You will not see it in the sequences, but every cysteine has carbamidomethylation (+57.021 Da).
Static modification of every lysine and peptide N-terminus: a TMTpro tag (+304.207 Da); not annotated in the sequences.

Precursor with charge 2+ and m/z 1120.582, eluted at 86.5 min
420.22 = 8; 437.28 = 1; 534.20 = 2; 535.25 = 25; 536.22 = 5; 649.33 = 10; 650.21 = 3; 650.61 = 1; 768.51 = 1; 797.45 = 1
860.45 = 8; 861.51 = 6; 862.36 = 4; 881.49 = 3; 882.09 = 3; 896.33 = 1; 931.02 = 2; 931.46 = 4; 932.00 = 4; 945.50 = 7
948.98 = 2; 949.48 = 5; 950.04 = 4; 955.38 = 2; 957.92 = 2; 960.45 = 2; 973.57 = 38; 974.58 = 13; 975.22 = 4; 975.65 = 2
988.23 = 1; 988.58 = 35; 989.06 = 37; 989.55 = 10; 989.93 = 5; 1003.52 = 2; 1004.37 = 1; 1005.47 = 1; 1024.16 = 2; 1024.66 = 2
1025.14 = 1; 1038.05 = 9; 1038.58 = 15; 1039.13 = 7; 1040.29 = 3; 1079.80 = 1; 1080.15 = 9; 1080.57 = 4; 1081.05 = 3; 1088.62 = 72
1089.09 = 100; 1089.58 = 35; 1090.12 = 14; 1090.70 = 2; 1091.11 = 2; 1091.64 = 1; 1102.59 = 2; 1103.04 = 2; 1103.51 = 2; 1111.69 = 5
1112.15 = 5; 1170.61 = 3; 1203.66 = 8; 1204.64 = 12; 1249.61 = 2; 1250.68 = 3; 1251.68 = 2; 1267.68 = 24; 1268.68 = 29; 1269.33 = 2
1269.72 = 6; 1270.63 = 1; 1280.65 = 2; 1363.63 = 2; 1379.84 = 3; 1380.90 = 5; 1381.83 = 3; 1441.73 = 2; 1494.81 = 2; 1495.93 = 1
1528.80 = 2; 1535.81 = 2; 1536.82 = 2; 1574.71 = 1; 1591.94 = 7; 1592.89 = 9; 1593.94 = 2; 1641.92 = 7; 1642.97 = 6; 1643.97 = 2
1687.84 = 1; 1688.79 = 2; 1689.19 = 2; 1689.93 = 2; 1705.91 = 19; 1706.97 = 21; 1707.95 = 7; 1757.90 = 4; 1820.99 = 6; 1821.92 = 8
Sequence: DDNPNLPPLVRPEVDVM(ox) [0.99]
Elemental formula: C91[13C]7H159N23[15N]2O32S
Cleavage: one end was not made by the enzyme
Assigned peaks:
960.45: y8
1170.61: y10
1267.68: y11
1380.90: y12
1591.94: y14
1705.91: y15
1820.99: y16
420.22: b1
535.25: b2
649.33: b3
860.45: b5
973.57: b6
1280.65: b9
1379.84: b10
988.58: b15^2
1038.05: b16^2
1249.61: y11-H2O
1250.68: y11-NH3
945.50: a6
1111.69: prec-H2O^2
536.22: b2 M+1
650.21: b3 M+1
974.58: b6 M+1
1251.68: y11-NH3 M+1
1381.83: y12 M+1
1592.89: y14 M+1
1706.97: y15 M+1
1821.92: y16 M+1

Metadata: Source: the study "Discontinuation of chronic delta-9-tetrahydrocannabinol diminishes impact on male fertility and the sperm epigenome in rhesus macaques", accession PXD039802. In terms of species, the sample is from Macaca mulatta. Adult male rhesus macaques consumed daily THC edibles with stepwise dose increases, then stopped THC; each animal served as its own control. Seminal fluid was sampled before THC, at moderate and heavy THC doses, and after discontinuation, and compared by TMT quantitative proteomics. The sample: run type: fraction series; material: seminal fluid; mixed conditions: pre-THC, moderate THC, heavy THC and post-discontinuation samples plus pooled reference. enzyme=trypsin. The instrument was Orbitrap Fusion. The fragment scans are low resolution (about ±0.5 m/z).